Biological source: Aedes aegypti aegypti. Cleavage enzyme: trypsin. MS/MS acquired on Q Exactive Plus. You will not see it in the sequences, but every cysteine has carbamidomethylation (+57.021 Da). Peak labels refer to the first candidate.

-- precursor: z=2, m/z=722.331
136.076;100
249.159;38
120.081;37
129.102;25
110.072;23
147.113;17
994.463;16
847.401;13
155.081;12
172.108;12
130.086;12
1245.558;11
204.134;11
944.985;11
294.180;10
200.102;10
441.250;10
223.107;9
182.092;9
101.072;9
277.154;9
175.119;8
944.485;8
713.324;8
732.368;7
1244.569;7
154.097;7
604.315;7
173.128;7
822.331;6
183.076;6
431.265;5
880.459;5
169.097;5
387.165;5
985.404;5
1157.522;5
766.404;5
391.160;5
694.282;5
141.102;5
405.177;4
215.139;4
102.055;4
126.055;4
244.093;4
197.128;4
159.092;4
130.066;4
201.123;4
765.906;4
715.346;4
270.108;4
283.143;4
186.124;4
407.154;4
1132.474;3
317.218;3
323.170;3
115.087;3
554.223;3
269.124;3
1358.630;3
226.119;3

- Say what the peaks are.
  {"147.113": "y1 +K", "294.180": "y2 +F", "441.250": "y3 +F", "604.315": "y4 +Y", "732.368": "y5 +Q", "847.401": "y6 +D", "994.463": "y7 +F", "1157.522": "y8 +Y", "1244.569": "y9 +S", "200.102": "b2 +QA", "129.102": "y1-H2O", "130.086": "y1-NH3", "277.154": "y2-NH3", "715.346": "y5-NH3", "182.092": "b2-H2O", "183.076": "b2-NH3", "269.124": "b3-H2O", "270.108": "b3-NH3", "694.282": "b6-H2O", "822.331": "b7-H2O", "985.404": "b8-H2O", "1132.474": "b9-H2O", "101.072": "a1", "172.108": "a2", "713.324": "p-H2O^2+", "244.093": "int(DQ)", "391.160": "int(FDQ)", "407.154": "int(DQY)", "554.223": "int(YFDQ)", "120.081": "immonium F", "136.076": "immonium Y"}

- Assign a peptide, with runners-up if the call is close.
  QASYFDQYFFK
ID confidence: secure, 99%

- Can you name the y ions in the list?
  y1, y2, y3, y4, y5, y6, y7, y8 and y9.

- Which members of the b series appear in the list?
  b2.